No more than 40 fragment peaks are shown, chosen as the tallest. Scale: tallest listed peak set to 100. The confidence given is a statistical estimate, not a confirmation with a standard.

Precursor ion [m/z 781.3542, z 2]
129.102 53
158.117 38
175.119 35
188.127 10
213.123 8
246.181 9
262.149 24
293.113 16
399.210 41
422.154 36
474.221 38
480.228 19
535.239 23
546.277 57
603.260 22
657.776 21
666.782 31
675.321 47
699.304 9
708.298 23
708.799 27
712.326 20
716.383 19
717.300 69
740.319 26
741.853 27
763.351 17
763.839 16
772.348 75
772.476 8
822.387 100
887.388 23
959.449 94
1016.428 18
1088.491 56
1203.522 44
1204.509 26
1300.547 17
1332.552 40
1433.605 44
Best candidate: KTEDEHFEFHSR 99%
Modifications: none; Molecular formula: C68H96N20O23; Precursor error: -1.2 ppm; Backbone bonds with an ion: 11 of 11; From protein: Targeting protein for Xklp2 (TPX2, Q9ULW0); Taxon: Homo sapiens; Neutral mass: 1560.694 Da; Residues the ladder does not order: none
Identified fragments: y1 at 175.119, y2 at 262.149, y3 at 399.210, y4 at 546.277, y5 at 675.321, y6 at 822.387, y7 at 959.449, y7^2 at 480.228, y8 at 1088.491, y9 at 1203.522, y10 at 1332.552, y10^2 at 666.782, y11 at 1433.605, y11^2 at 717.300, b4 at 474.221, b5 at 603.260, b6 at 740.319, b7 at 887.388, b8 at 1016.428, b10 at 1300.547, y10-H2O^2 at 657.776, y11-H2O^2 at 708.298, y11-NH3^2 at 708.799, b2-NH3 at 213.123, a6 at 712.326, p-H2O^2 at 772.348

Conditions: Sample organism: Homo sapiens. Conditions of this sample: run type: fraction series; strain: HEK293; material: cells; dose: 250 µg peptide; fraction: 04. Enzyme: trypsin. Fragment ions were generated by HCD.